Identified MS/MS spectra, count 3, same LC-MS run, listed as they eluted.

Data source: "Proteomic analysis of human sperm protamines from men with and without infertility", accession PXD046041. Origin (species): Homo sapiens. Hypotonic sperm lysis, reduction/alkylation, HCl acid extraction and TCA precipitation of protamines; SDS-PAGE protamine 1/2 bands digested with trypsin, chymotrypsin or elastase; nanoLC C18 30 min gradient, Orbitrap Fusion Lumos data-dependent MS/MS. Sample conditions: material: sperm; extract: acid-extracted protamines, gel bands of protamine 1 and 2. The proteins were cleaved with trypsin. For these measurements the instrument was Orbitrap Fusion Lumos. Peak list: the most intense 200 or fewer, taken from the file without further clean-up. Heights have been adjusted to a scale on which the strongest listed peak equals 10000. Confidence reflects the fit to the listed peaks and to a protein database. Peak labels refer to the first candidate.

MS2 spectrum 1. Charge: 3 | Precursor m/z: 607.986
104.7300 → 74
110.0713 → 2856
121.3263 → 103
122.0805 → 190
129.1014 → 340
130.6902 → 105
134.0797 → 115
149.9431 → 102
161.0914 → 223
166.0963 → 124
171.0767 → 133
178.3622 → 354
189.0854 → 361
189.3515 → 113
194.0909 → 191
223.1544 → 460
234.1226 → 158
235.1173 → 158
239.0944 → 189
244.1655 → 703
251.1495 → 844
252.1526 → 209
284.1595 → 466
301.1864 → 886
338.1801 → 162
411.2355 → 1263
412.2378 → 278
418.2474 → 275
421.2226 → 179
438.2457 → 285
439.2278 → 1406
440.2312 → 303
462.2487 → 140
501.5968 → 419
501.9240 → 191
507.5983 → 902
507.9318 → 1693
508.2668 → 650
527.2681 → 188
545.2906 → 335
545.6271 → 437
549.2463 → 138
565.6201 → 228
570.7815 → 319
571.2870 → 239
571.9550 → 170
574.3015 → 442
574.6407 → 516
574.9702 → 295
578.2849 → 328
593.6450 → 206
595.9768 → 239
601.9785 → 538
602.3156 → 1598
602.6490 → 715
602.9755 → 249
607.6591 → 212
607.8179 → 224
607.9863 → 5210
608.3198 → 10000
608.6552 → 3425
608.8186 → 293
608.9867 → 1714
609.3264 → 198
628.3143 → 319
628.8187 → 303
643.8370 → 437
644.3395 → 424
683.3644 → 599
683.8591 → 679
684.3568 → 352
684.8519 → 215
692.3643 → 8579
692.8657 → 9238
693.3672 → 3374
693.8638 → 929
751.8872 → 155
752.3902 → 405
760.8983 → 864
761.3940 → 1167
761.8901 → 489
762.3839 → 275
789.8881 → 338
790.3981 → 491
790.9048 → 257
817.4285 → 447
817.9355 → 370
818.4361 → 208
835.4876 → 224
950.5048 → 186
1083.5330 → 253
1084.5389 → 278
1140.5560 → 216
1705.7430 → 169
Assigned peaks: 244.1655 = y2, 301.1864 = y3, 438.2457 = y4, 835.4876 = y7, 418.2474 = y7 2+, 950.5048 = y8, 643.8370 = y11 2+, 692.3643 = y12 2+, 760.8983 = y13 2+, 507.5983 = y13 3+, 817.4285 = y14 2+, 545.2906 = y14 3+, 574.3015 = y15 3+, 189.0854 = b2, 439.2278 = b4, 692.8657 = b12 2+, 761.3940 = b13 2+, 789.8881 = b14 2+, 129.1014 = y1-H2O, 683.3644 = y12-H2O 2+, 751.8872 = y13-H2O 2+, 171.0767 = b2-H2O, 284.1595 = b3-H2O, 421.2226 = b4-H2O, 683.8591 = b12-H2O 2+, 752.3902 = b13-H2O 2+, 161.0914 = a2, 411.2355 = a4, 601.9785 = precursor-H2O 3+, 602.3156 = precursor-NH3 3+, 607.9863 = precursor 3+, 223.1544 = int(LH-CO), 235.1173 = int(HP), 251.1495 = int(LH), 338.1801 = int(SLH), 110.0713 = H immonium, 252.1526 = int(LH) iso1, 412.2378 = a4 iso1, 440.2312 = b4 iso1, 545.6271 = y14 3+ iso1, 574.6407 = y15 3+ iso1, 574.9702 = y15 3+ iso2, 602.6490 = precursor-NH3 3+ iso1, 608.3198 = precursor 3+ iso1, 608.6552 = precursor 3+ iso2, 608.9867 = precursor 3+ iso3, 644.3395 = y11 2+ iso1, 684.3568 = b12-H2O 2+ iso1, 693.3672 = b12 2+ iso1, 693.8638 = b12 2+ iso2, 761.8901 = b13 2+ iso1, 817.9355 = y14 2+ iso1, 818.4361 = y14 2+ iso2
Top hit: TSLHPAHQDRLQHGPK
Confidence: 99%

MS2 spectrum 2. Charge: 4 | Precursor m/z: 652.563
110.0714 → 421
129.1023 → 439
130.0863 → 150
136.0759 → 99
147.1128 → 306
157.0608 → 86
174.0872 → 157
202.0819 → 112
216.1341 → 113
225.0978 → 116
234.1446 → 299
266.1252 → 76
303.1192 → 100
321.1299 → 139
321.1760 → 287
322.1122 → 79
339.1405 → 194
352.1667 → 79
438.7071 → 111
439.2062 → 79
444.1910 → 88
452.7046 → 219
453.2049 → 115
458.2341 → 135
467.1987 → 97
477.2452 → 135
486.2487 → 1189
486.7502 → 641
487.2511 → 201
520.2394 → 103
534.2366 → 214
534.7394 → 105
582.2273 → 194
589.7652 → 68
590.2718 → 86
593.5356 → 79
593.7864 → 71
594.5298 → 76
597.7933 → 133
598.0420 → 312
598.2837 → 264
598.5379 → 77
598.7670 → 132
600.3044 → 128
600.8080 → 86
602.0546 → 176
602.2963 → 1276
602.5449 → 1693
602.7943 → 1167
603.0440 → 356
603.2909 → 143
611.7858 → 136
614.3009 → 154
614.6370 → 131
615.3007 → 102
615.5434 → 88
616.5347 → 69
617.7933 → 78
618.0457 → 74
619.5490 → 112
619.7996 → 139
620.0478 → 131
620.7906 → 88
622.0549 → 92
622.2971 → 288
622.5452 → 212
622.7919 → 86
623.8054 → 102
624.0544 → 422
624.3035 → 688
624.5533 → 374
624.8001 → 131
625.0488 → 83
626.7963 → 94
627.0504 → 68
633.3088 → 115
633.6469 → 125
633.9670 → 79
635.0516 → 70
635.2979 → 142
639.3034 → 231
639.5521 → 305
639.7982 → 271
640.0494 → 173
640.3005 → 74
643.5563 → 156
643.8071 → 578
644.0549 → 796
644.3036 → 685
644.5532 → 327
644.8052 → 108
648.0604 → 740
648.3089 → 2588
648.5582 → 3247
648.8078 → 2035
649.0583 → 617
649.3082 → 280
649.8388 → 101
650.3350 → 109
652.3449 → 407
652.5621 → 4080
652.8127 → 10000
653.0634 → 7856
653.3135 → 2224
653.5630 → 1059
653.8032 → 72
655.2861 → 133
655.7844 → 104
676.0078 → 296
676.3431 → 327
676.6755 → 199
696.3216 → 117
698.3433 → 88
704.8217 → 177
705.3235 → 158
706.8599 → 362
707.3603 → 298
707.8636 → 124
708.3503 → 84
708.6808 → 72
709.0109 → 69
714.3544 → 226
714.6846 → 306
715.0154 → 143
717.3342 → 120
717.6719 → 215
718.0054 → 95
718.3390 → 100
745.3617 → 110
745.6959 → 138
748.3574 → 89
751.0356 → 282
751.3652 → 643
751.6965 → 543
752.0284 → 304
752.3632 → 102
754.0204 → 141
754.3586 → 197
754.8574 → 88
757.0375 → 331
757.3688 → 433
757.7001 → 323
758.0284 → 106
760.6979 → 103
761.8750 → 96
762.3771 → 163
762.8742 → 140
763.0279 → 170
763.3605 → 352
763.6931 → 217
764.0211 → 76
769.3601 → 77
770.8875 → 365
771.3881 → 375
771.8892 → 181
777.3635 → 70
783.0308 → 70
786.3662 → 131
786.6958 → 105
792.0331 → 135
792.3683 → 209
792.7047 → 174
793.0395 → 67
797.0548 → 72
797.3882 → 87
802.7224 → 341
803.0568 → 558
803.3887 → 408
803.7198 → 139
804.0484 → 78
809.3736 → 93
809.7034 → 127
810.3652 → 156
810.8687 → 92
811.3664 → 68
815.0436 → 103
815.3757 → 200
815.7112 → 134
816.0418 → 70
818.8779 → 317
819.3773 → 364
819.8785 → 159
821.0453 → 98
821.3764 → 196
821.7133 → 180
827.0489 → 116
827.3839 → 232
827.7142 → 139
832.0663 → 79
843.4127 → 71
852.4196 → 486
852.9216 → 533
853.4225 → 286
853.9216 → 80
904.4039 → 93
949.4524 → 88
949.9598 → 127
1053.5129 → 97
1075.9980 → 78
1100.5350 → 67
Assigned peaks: 147.1128 = y1, 234.1446 = y2, 321.1760 = y3, 458.2341 = y4, 486.2487 = y8 2+, 1100.5350 = y9, 600.3044 = y10 2+, 649.8388 = y11 2+, 706.8599 = y12 2+, 770.8875 = y13 2+, 852.4196 = y14 2+, 614.3009 = y15 3+, 949.4524 = y16 2+, 633.3088 = y16 3+, 676.0078 = y17 3+, 714.3544 = y18 3+, 757.0375 = y19 3+, 802.7224 = y20 3+, 602.2963 = y20 4+, 624.0544 = y21 4+, 202.0819 = b2, 339.1405 = b3, 467.1987 = b4, 582.2273 = b5, 904.4039 = b8, 452.7046 = b8 2+, 534.2366 = b9 2+, 655.2861 = b11 2+, 704.8217 = b12 2+, 818.8779 = b14 2+, 717.3342 = b18 3+, 763.0279 = b19 3+, 792.0331 = b20 3+, 821.0453 = b21 3+, 129.1023 = y1-H2O, 130.0863 = y1-NH3, 216.1341 = y2-H2O, 477.2452 = y8-H2O 2+, 698.3433 = y12-NH3 2+, 762.3771 = y13-NH3 2+, 843.4127 = y14-H2O 2+, 321.1299 = b3-H2O, 322.1122 = b3-NH3, 225.0978 = b4-H2O 2+, 444.1910 = b8-NH3 2+, 810.3652 = b14-NH3 2+, 174.0872 = a2, 439.2062 = a4, 648.0604 = precursor-H2O 4+, 648.3089 = precursor-NH3 4+, 652.5621 = precursor 4+, 266.1252 = int(HQ), 110.0714 = H immonium, 136.0759 = Y immonium, 453.2049 = b8 2+ iso1, 486.7502 = y8 2+ iso1, 487.2511 = y8 2+ iso2, 534.7394 = b9 2+ iso1, 600.8080 = y10 2+ iso1, 602.5449 = y20 4+ iso1, 602.7943 = y20 4+ iso2, 603.0440 = y20 4+ iso3, 614.6370 = y15 3+ iso1, 624.3035 = y21 4+ iso1, 624.5533 = y21 4+ iso2, 624.8001 = y21 4+ iso3, 633.6469 = y16 3+ iso1, 648.5582 = precursor-NH3 4+ iso1, 648.8078 = precursor-NH3 4+ iso2, 649.0583 = precursor-NH3 4+ iso3, 650.3350 = y11 2+ iso1, 652.8127 = precursor 4+ iso1, 653.0634 = precursor 4+ iso2, 653.3135 = precursor 4+ iso3, 655.7844 = b11 2+ iso1, 676.3431 = y17 3+ iso1, 676.6755 = y17 3+ iso2, 705.3235 = b12 2+ iso1, 707.3603 = y12 2+ iso1, 707.8636 = y12 2+ iso2, 714.6846 = y18 3+ iso1, 715.0154 = y18 3+ iso2, 717.6719 = b18 3+ iso1, 718.0054 = b18 3+ iso2, 718.3390 = b18 3+ iso3, 757.3688 = y19 3+ iso1, 757.7001 = y19 3+ iso2, 758.0284 = y19 3+ iso3, 762.8742 = y13-NH3 2+ iso1, 763.3605 = b19 3+ iso1, 763.6931 = b19 3+ iso2, 764.0211 = b19 3+ iso3, 771.3881 = y13 2+ iso1, 771.8892 = y13 2+ iso2, 792.3683 = b20 3+ iso1, 792.7047 = b20 3+ iso2, 793.0395 = b20 3+ iso3, 803.0568 = y20 3+ iso1, 803.3887 = y20 3+ iso2, 803.7198 = y20 3+ iso3, 810.8687 = b14-NH3 2+ iso1, 811.3664 = b14-NH3 2+ iso2, 819.3773 = b14 2+ iso1, 819.8785 = b14 2+ iso2, 821.3764 = b21 3+ iso1, 821.7133 = b21 3+ iso2, 852.9216 = y14 2+ iso1, 853.4225 = y14 2+ iso2, 853.9216 = y14 2+ iso3, 949.9598 = y16 2+ iso1
Top hit: NSHQN[Deamidated]KGHYQNVVEVREEHSSK
Confidence: 95%
Lower-ranked matches: NSHQ[Deamidated]NKGHYQNVVEVREEHSSK [5%]

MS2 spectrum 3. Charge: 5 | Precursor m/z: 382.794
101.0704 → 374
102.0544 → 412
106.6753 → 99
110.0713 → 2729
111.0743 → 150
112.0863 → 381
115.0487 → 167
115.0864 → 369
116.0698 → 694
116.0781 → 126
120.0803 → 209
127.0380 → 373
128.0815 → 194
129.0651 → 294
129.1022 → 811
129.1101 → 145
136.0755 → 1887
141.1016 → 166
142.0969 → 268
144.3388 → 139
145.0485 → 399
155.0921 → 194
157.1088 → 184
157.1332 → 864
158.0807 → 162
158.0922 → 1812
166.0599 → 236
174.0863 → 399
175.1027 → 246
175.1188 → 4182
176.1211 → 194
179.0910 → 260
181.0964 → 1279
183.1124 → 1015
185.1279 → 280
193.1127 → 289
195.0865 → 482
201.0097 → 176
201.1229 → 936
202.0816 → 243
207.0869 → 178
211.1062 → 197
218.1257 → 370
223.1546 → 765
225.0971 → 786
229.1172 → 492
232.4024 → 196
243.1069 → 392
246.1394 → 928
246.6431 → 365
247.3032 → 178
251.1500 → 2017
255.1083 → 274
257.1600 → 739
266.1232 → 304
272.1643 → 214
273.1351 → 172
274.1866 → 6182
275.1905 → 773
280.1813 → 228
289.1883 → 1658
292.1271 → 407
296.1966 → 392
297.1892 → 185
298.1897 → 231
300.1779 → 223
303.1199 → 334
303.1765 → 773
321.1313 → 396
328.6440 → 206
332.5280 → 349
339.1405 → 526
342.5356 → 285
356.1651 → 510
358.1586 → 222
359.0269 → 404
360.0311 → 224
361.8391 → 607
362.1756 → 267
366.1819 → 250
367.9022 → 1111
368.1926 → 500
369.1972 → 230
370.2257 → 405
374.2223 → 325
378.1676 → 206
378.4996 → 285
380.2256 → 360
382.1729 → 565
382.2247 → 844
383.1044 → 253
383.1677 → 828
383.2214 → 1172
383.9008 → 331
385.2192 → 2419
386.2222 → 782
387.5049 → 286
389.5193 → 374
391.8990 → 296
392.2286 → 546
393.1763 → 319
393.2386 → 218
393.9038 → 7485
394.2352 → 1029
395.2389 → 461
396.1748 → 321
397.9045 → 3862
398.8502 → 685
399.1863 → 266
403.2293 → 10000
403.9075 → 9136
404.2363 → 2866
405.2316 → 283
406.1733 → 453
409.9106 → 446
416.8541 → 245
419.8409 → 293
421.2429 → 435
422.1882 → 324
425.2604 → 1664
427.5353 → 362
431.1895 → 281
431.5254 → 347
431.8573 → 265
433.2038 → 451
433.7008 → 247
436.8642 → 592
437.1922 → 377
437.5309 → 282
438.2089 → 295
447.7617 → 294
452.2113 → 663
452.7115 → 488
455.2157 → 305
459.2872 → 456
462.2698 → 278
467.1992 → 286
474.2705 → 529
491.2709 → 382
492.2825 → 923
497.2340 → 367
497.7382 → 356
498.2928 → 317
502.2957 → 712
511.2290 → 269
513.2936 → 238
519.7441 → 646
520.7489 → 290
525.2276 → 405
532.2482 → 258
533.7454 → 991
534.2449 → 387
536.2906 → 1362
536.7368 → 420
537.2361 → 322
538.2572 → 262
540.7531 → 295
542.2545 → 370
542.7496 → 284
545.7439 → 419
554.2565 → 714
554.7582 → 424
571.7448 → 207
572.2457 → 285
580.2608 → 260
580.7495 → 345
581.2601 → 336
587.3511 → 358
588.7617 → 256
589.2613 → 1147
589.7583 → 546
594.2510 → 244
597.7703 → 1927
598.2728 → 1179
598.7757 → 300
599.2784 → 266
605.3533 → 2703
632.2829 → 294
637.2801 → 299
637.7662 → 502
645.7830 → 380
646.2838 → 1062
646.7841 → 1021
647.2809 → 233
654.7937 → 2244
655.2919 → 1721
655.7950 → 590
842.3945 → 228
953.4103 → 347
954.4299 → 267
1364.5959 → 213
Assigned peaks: 175.1188 = y1, 274.1866 = y2, 403.2293 = y3, 502.2957 = y4, 202.0816 = b2, 339.1405 = b3, 467.1992 = b4, 452.2113 = b8 2+, 533.7454 = b9 2+, 356.1651 = b9 3+, 597.7703 = b10 2+, 398.8502 = b10 3+, 654.7937 = b11 2+, 436.8642 = b11 3+, 157.1088 = y1-H2O, 158.0922 = y1-NH3, 257.1600 = y2-NH3, 385.2192 = y3-H2O, 193.1127 = y3-H2O 2+, 321.1313 = b3-H2O, 225.0971 = b4-H2O 2+, 525.2276 = b9-NH3 2+, 588.7617 = b10-H2O 2+, 589.2613 = b10-NH3 2+, 645.7830 = b11-H2O 2+, 646.2838 = b11-NH3 2+, 174.0863 = a2, 195.0865 = int(GH), 201.1229 = int(VE-CO), 211.1062 = int(VE-H2O), 229.1172 = int(VE), 243.1069 = int(QN), 266.1232 = int(HQ), 292.1271 = int(YQ), 406.1733 = int(YQN), 101.0704 = Q immonium, 102.0544 = E immonium, 110.0713 = H immonium, 112.0863 = R-NH3 immonium, 136.0755 = Y immonium, 111.0743 = H immonium iso1, 176.1211 = y1 iso1, 275.1905 = y2 iso1, 386.2222 = y3-H2O iso1, 399.1863 = b10 3+ iso1, 404.2363 = y3 iso1, 452.7115 = b8 2+ iso1, 534.2449 = b9 2+ iso1, 589.7583 = b10-NH3 2+ iso1, 598.2728 = b10 2+ iso1, 598.7757 = b10 2+ iso2, 599.2784 = b10 2+ iso3, 646.7841 = b11-NH3 2+ iso1, 647.2809 = b11-NH3 2+ iso2, 655.2919 = b11 2+ iso1, 655.7950 = b11 2+ iso2
Top hit: NSHQNKGHYQNVVEVR isolated at M+1
Confidence: 99%